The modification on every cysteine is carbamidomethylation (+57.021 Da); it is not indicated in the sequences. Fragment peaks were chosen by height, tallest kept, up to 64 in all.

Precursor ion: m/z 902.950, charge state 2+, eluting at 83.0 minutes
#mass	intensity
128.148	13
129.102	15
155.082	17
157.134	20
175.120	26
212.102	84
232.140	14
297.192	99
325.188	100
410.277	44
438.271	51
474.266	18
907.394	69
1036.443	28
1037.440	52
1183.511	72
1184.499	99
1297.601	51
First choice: LAPGGLLFEGTCDEIGR
Confidence in the match: 90%
Other possibilities: none
PTMs: only the fixed ones | Chemical formula: C78H125N21O26S | Stretches of unproven order: L1-L7, G10-D13, E14-I15
Ion assignments: 175.120 y1, 232.140 y2, 474.266 y4, 907.394 y8, 1036.443 y9, 1183.511 y10, 157.134 a2, 212.102 internal PGG, 325.188 internal PGGL, 438.271 internal PGGLL

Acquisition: Organism: Microbacterium sp. Conditions of this sample: strain: HG3. Protease for the digest: trypsin. The instrument used was Q Exactive HF.